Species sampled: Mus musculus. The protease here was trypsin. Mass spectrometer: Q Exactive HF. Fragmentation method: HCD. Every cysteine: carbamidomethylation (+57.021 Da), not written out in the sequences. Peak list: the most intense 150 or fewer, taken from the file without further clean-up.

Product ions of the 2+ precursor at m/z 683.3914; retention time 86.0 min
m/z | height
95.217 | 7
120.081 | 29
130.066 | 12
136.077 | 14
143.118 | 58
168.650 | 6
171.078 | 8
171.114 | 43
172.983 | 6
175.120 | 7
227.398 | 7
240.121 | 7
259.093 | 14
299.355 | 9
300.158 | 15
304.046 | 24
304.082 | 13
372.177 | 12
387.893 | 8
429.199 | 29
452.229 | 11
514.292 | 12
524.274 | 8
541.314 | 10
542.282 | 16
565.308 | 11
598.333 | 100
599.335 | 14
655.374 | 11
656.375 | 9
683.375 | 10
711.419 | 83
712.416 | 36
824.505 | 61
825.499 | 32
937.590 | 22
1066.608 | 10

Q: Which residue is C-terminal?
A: Lysine (K)

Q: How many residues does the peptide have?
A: Residue count: 13.

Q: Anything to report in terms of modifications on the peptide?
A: No, nothing to report.

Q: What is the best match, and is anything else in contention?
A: GLEELLIGGSHLK
Estimated probability: 99%
Runners-up: none

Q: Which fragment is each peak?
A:
143.118: a2
171.114: b2
259.093: EE internal
300.158: b3
372.177: LEE internal
429.199: b4
514.292: a5
524.274: b5-H2O
541.314: y5
542.282: b5
598.333: y6
599.335: y6 isotope
655.374: b6
656.375: b6 isotope
711.419: y7
712.416: y7 isotope
824.505: y8
937.590: y9

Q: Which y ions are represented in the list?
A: y5, y6, y7, y8 and y9.